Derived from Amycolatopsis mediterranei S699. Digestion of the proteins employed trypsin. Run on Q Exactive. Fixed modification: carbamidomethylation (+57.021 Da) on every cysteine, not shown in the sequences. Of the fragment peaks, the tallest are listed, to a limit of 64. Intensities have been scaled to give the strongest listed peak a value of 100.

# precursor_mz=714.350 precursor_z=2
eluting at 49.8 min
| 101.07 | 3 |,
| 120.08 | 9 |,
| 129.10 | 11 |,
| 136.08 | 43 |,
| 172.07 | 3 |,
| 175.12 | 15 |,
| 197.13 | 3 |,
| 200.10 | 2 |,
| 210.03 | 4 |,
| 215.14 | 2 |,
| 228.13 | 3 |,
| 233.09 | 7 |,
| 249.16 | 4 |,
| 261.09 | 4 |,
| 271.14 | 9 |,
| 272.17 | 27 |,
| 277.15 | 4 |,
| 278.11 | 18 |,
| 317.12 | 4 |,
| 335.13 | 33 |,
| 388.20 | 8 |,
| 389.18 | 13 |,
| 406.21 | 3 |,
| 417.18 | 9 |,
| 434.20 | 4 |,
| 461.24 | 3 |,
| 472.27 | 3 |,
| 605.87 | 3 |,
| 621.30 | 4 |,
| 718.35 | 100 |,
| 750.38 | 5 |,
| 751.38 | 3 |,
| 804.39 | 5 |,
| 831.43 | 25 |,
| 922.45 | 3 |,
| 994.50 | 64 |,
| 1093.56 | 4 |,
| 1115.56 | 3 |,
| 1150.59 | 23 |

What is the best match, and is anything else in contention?
YNGVYLPGYEPR - very high

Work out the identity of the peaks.
136.08 immonium Y; 172.07 internal NG; 175.12 y_1; 249.16 internal YL-CO; 261.09 b_2-NH3; 271.14 internal NGV; 272.17 y_2; 277.15 internal YL; 278.11 b_2; 317.12 b_3-H2O; 335.13 b_3; 406.21 a_4; 417.18 b_4-NH3; 434.20 b_4; 621.30 y_5; 718.35 y_6; 831.43 y_7; 994.50 y_8; 1093.56 y_9; 1150.59 y_10

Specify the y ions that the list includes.
y1, y2, y5, y6, y7, y8, y9 and y10.

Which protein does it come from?
4-hydroxyphenylpyruvate dioxygenase (RAM_41590, A0A9R0UDE8), residues 172 to 183.

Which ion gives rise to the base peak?
What appears at m/z 718.35 is y_6, namely the last 6 residues (PGYEPR), charge 1+.

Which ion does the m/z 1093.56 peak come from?
That's y_9 at m/z 1093.56, in other words the last 9 residues (VYLPGYEPR), charge 1+.